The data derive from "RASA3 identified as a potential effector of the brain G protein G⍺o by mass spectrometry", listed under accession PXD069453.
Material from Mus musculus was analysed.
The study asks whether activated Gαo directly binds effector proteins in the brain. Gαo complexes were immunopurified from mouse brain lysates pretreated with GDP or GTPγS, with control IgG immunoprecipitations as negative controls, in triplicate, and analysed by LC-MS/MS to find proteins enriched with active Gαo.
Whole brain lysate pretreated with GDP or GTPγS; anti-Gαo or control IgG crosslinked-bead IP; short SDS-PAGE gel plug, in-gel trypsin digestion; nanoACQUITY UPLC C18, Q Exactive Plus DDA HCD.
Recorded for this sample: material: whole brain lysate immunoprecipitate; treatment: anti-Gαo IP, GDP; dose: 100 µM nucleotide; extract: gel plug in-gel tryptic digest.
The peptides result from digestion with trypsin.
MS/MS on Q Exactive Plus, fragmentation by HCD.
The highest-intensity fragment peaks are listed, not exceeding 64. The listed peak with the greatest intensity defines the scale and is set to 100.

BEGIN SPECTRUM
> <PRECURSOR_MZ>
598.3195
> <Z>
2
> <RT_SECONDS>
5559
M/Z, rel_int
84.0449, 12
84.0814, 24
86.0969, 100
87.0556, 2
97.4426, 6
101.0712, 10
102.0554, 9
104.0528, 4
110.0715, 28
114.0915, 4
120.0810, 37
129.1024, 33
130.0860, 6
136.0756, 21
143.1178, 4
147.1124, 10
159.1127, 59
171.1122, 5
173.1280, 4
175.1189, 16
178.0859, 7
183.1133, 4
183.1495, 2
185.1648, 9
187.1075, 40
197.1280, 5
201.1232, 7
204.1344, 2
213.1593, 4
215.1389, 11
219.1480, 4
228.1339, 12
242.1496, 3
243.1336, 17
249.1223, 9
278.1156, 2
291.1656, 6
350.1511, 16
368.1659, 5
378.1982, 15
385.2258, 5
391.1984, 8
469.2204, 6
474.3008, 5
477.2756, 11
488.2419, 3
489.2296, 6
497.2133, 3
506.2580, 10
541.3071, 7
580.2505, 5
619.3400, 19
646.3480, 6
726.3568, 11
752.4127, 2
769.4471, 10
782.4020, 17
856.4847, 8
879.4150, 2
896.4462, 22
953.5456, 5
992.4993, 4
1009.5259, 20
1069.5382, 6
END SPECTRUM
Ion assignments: 86.0969 is immonium L/I | 159.1127 is a2 | 187.1075 is b2 | 129.1024 is y1-H2O | 84.0814 is immonium K-NH3 | 896.4462 is y8 | 136.0756 is immonium Y | 1009.5259 is y9 | 619.3400 is y6 | 782.4020 is y7 | 378.1982 is y4 | 84.0449 is immonium Q-NH3 | 228.1339 is LN internal | 506.2580 is y5 | 147.1124 is y1 | 101.0712 is immonium Q | 185.1648 is VL-CO internal | 391.1984 is LNY internal | 130.0860 is y1-NH3 | 489.2296 is y5-NH3 | 291.1656 is y3 | 213.1593 is VL internal | 992.4993 is b9 | 488.2419 is y5-H2O | 242.1496 is LQ internal | 204.1344 is y2 | 879.4150 is y8-NH3 | 278.1156 is NY internal | 87.0556 is immonium N
Peptide: SVLNYLQSSGK
Confidence: very strong, 99%
PTMs: none | Chemical formula: C52H86N14O18 | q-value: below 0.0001 | Species: Mus musculus | Observed mass: 1194.624 Da